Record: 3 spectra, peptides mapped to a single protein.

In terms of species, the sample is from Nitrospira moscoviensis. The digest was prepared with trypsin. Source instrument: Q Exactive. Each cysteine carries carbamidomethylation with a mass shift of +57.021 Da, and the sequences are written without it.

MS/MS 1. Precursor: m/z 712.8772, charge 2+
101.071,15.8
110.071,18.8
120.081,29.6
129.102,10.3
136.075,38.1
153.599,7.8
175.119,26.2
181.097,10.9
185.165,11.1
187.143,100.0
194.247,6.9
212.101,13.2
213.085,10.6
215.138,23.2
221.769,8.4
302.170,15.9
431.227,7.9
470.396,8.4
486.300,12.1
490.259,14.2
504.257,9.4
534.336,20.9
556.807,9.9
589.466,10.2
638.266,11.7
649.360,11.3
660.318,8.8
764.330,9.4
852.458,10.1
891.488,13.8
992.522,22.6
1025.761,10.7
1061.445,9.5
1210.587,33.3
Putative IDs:
#1 TISMTLEDVFLR | 99%
Fragment assignments:
120.08  imm. F
175.12  y1
187.14  a2
215.14  b2
302.17  b3
534.34  y4
649.36  y5
891.49  y7
992.52  y8
1210.59  y10

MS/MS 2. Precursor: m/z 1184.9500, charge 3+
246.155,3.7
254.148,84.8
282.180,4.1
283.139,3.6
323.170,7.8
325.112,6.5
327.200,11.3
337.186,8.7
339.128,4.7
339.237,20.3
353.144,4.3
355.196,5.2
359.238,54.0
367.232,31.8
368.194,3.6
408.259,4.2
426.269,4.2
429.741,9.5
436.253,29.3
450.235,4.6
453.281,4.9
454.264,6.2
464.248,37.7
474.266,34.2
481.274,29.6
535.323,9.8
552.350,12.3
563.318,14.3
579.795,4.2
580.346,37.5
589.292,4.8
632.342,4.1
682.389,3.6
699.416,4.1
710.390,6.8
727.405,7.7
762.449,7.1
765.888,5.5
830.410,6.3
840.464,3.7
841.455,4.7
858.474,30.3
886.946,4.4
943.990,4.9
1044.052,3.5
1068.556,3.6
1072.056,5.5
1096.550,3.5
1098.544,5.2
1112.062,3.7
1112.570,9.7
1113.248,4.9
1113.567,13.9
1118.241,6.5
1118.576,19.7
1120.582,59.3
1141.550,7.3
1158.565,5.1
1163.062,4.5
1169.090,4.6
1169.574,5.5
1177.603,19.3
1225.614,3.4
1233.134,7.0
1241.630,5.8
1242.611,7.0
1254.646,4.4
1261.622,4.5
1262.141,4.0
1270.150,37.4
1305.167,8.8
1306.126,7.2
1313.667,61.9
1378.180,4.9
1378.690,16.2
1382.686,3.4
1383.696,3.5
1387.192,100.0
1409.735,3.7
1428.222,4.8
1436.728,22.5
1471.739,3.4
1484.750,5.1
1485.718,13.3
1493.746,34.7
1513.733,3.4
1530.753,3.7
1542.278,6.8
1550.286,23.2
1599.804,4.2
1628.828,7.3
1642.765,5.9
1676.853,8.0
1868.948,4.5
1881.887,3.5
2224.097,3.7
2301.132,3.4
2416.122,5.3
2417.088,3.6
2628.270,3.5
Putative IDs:
#1 SIPGVLNVFSGQNPGTVLIECVLGQDLRDDIAR | 99%
Fragment assignments:
246.16  y2
254.15  int. PGV
327.20  a4
337.19  b4-H2O
355.20  b4
359.24  y3
367.23  int. IPGV
426.27  a5
429.74  y7 2+
436.25  b5-H2O
454.26  b5
474.27  y4
481.27  int. PGVLN
579.80  y10 2+
580.35  int. PGVLNV
589.29  y5
762.45  b8-H2O
765.89  y13 2+
830.41  y14 2+
840.46  y7-H2O
841.46  y7-NH3
858.47  y7
886.95  y15 2+
1072.06  y19 2+
1112.06  y20-NH3 2+
1118.24  y31 3+
1118.58  y31 3+ 13C
1120.58  y20 2+
1141.55  y10-NH3
1169.09  y21-NH3 2+
1177.60  y21 2+
1241.63  y22 2+
1254.65  y11-NH3
1261.62  y23-NH3 2+
1270.15  y23 2+
1313.67  b13
1378.18  y25-H2O 2+
1378.69  y25-NH3 2+
1387.19  y25 2+
1428.22  y26-NH3 2+
1436.73  y26 2+
1484.75  y27-H2O 2+
1493.75  y27 2+
1513.73  y13-NH3
1530.75  y13
1550.29  y28 2+
1599.80  y29 2+
1642.77  y14-NH3
1676.85  y31 2+
1868.95  y16-NH3

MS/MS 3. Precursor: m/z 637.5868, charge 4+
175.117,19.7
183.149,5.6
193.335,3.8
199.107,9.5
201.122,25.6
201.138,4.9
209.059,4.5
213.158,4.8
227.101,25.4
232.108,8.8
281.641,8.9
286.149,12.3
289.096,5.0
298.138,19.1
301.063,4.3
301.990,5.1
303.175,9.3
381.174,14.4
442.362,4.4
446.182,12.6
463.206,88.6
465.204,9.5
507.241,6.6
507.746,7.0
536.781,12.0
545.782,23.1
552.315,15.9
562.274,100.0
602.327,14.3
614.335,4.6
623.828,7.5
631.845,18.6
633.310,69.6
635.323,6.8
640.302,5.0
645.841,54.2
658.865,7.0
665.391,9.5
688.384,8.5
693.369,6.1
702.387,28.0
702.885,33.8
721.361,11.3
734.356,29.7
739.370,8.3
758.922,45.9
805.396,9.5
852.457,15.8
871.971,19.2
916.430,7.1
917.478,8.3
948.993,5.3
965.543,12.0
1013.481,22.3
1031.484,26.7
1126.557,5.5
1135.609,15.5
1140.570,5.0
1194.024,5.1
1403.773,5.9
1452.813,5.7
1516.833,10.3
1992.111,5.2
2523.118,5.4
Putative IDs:
#1 SLAGSHSVILSTHILPEATAVCQR | 99%
Fragment assignments:
175.12  y1
199.11  int. PE-CO
201.12  b2
213.16  int. VI
227.10  int. PE
232.11  y3 2+
281.64  y4 2+
286.15  y2-NH3
289.10  int. CQ
298.14  int. PEA
303.18  y2
446.18  y3-NH3
463.21  y3
507.24  y9-H2O 2+
507.75  y9-H2O 2+ 13C
562.27  y4
633.31  y5
640.30  b7
645.84  b13 2+
693.37  b14-H2O 2+
702.39  b14 2+
702.89  b14 2+ 13C
721.36  b8-H2O
734.36  y6
739.37  b8
758.92  b15 2+
805.40  y7
852.46  b9
871.97  b17 2+
916.43  y8-H2O
965.54  b10
1013.48  y9-H2O
1031.48  y9
1126.56  y10-H2O
1135.61  b12-H2O
1403.77  b14
1516.83  b15

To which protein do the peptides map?
ABC-type transport system, ATPase component (NITMOv2_1175, A0A0K2G9F7).

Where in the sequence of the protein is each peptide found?
SLAGSHSVILSTHILPEATAVCQR (177-200), SIPGVLNVFSGQNPGTVLIECVLGQDLRDDIAR (245-277), TISMTLEDVFLR (291-302).

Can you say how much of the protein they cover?
Out of 331 residues, 69; that is 21%.